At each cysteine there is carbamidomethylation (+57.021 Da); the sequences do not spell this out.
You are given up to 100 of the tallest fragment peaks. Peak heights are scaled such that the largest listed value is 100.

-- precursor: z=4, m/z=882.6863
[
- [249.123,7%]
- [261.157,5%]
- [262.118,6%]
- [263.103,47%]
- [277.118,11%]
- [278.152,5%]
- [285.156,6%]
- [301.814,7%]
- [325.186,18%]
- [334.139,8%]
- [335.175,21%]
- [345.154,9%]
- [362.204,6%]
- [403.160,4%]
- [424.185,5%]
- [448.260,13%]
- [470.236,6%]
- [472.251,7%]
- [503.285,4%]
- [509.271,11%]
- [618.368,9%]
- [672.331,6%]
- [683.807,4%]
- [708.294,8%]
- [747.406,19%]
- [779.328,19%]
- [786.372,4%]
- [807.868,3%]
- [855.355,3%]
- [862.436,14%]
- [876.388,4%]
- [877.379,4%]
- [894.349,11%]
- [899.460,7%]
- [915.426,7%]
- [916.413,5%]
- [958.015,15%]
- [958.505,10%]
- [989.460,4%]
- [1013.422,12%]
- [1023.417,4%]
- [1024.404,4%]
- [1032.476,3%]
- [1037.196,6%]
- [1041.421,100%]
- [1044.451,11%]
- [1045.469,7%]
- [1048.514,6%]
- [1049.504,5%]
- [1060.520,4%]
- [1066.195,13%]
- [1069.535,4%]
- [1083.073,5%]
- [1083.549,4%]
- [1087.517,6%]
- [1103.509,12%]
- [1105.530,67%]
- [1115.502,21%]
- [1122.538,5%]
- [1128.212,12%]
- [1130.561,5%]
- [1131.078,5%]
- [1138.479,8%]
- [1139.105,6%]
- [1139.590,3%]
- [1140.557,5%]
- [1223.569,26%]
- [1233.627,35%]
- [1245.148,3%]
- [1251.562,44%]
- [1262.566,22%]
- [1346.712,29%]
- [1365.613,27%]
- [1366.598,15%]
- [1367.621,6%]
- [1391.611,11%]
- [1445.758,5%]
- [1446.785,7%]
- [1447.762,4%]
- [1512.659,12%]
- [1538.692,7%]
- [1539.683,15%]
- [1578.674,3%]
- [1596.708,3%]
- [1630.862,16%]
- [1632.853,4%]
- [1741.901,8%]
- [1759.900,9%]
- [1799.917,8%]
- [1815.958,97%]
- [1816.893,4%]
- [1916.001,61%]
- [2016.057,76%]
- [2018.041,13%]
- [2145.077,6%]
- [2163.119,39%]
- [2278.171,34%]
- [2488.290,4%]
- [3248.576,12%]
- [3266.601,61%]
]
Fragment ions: y2 +MK (278.152) | y3 +G (335.175) | y4 +L (448.260) | y6 +GL (618.368) | y7 +E (747.406) | y8 +D (862.436) | y9 +W (1048.514) | y10 +G (1105.530) | y11 +K (1233.627) | y12 +I (1346.712) | y13 +V (1445.758) | y15 +GQ (1630.862) | y17 +GQ (1815.958) | y18 2+ +V (958.015) | y19 +T (2016.057) | y20 +F (2163.119) | y21 2+ +N (1139.105) | b2 +FD (263.103) | b3 +A (334.139) | b7 (855.355) | b9 +GE (1041.421) | b10 +P (1138.479) | b11 +L (1251.562) | b12 +N (1365.613) | b13 +F (1512.659) | y10-H2O (1087.517) | y16-NH3 (1741.901) | y17-H2O 2+ (899.460) | y21-NH3 2+ (1130.561) | y30-NH3 (3248.576) | b4-H2O (403.160) | b9-H2O (1023.417) | b9-NH3 (1024.404) | b14-NH3 (1596.708) | a11 (1223.569) | internal FT (249.123) | internal NF (262.118) | internal VGQ (285.156) | internal PLN (325.186)
Best match: FDASYDRGEPLNFTVGQGQVIKGWDEGLLGMK
P(correct): 99%
Mods: none
Formula: C158H239N41O49S
Neutral mass: 3526.716 Da
Probably mixed in: LIFEFAENEYFTNK/2 at m/z 882.92, with y2 (261.157) | y3 (362.204) | b4 (503.285) | y4 (509.271) | y5 (672.331) | y7 (915.426) | y9 (1115.502) | y10 (1262.566) | y11 (1391.611)

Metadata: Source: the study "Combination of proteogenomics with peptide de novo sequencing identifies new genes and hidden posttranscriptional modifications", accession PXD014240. The sample under study is from Sordaria macrospora. Digested with trypsin.